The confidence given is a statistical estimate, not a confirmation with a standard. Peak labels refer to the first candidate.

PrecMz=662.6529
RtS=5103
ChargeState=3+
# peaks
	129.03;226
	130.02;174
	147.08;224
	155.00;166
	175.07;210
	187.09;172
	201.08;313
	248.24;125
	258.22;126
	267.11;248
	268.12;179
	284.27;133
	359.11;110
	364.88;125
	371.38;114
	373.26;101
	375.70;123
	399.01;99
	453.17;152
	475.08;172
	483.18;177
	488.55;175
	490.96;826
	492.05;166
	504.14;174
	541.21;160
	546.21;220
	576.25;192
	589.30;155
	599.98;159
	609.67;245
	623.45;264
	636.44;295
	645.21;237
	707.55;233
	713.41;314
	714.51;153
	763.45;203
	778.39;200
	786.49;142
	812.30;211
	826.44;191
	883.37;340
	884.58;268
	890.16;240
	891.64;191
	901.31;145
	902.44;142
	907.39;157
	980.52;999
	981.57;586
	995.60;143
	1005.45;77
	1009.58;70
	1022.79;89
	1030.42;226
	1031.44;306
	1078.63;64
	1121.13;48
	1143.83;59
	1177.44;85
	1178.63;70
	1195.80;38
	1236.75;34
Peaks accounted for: y(1) 147.08; b(2)-H2O or y(2)-NH3 201.08; y(9) 2+ 490.96; b(6)-H2O 576.25; y(6) 713.41; y(6) iso1 714.51; b(8) 778.39; y(7) 826.44; y(8) 883.37; b(9) 907.39; y(9) 980.52; y(9) iso1 981.57
Top hit: SMM[Oxidation]NGGLAEVPGLSFNFAK
Assignment confidence: leaning, 75%
Could also be: SM[Oxidation]MNGGLAEVPGLSFNFAK - doubtful, 25%
Source protein: Peroxisomal multifunctional enzyme type 2 (Hsd17b4, P51660); Protein positions: 384-402; Protein's organism: Mus musculus

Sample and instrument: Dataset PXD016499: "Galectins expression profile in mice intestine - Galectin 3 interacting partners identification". Species: Mus musculus. The study asks whether glycolipid- and galectin-driven (GL-Lect) endocytosis operates in mouse intestinal enterocytes. Galectins in jejunum enterocyte lysates were enriched with lactose beads and identified by MS. His-tagged galectin-3 bound to jejunum (versus PBS alone) was pulled down with Ni-NTA to identify its binding partners. Jejunum enterocyte lysates (Triton X-100/NP40); lactose-agarose pull-down with on-bead trypsin/LysC digestion, or Gal3-His Ni-NTA pull-down, SDS-PAGE band, in-gel digestion, StageTip desalting; nanoLC-MS/MS on Q Exactive HF-X or Orbitrap Fusion. The proteins had been digested by trypsin. Fragmentation: HCD. Low-resolution MS/MS; allow 0.5 m/z on fragment masses.